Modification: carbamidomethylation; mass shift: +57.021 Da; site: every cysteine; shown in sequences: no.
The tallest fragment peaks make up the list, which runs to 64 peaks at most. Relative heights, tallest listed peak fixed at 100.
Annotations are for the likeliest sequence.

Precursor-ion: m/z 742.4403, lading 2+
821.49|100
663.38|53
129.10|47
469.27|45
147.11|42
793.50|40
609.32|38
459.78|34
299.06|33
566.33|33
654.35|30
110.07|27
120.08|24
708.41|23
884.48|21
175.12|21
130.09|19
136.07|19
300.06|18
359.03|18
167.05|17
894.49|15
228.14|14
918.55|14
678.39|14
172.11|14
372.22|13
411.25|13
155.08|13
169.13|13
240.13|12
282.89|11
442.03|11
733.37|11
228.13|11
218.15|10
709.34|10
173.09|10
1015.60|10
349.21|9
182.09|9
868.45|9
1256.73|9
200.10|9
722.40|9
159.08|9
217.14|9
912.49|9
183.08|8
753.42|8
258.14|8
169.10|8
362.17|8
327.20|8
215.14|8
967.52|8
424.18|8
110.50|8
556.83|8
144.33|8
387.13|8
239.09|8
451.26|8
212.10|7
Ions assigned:
- 147.11: y1 +K
- 218.15: y2 +A
- 372.22: y4 +PG
- 469.27: y5 +P
- 566.33: y6 +P
- 663.38: y7 +P
- 1256.73: y14
- 228.14: b2 +AR
- 708.41: b8
- 821.49: b9 +L
- 411.25: b9++
- 918.55: b10 +P
- 459.78: b10++
- 1015.60: b11 +P
- 556.83: b12++ +P
- 129.10: y1-H2O
- 130.09: y1-NH3
- 258.14: y3-NH3
- 451.26: b10-NH3++
- 793.50: a9
- 155.08: internal-PG
- 228.13: internal-GGL
Best candidate: ARPVGGGLLPPPPGAK
How sure: high, 99%
Modified residues: none
Molecular formula: C68H114N20O17
Error: -0.7 ppm
Intensity explained: 50%
Bonds covered: 8 of 15
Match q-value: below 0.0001
Neutral mass: 1482.866 Da
Order taken from the database: A1-R2, P3-L8, P13-G14
Further peaks fit a co-eluting peptide: QASATMTALPYTTK (2+), giving b2 200.10, y3 349.21, y5 609.32, y6 722.40, y8 894.49

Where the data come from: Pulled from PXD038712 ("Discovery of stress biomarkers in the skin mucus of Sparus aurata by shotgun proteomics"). Sample organism: Sparus aurata. The sample: material: skin mucus; treatment: repeated net-handling. Protease used: trypsin. Note that the instrument was Q Exactive.